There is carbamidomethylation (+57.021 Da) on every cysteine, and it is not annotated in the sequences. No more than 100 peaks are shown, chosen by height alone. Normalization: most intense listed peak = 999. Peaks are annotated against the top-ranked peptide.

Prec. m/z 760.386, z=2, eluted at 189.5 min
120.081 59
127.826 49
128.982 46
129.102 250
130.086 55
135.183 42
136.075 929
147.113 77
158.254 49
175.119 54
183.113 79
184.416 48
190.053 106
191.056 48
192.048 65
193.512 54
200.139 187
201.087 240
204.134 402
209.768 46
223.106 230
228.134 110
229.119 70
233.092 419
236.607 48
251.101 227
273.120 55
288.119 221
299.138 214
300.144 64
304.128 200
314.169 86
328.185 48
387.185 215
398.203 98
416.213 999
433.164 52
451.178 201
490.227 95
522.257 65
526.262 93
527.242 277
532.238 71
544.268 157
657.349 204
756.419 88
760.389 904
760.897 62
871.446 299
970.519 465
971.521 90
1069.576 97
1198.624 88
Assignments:
- y1-18, 129.102
- y1-17, 130.086
- immonium Y, 136.075
- y1, 147.113
- int(AE), 201.087
- y2, 204.134
- a2, 223.106
- int(EV), 229.119
- b2-18, 233.092
- b2, 251.101
- int(SAE), 288.119
- b3-18, 304.128
- int(VVD), 314.169
- int(EVV), 328.185
- int(SAEV), 387.185
- y4-18, 398.203
- y4, 416.213
- b4-18, 433.164
- b4, 451.178
- y5-18, 526.262
- y5-17, 527.242
- b5-18, 532.238
- y5, 544.268
- y6, 657.349
- y7, 756.419
- y8, 871.446
- y9, 970.519
- y9+i, 971.521
- y10, 1069.576
- y11, 1198.624
Best hit: YSAEVVDVIQPDGK, probability 0.99
Modifications: none
Chemical formula: C67H106N16O24
Theoretical neutral mass: 1518.7566 Da
Intensity explained: 73%
Bonds covered: 11 of 13
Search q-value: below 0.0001
Neutral mass: 1518.757 Da
Order taken from the database: Y1-S2, P11-D12

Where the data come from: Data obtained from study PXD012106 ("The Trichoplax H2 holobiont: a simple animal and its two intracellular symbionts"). The sample derives from Trichoplax sp. H2. Sample conditions: material: whole animals. The sample was digested using trypsin. Recorded with HCD fragmentation (instrument: Q Exactive).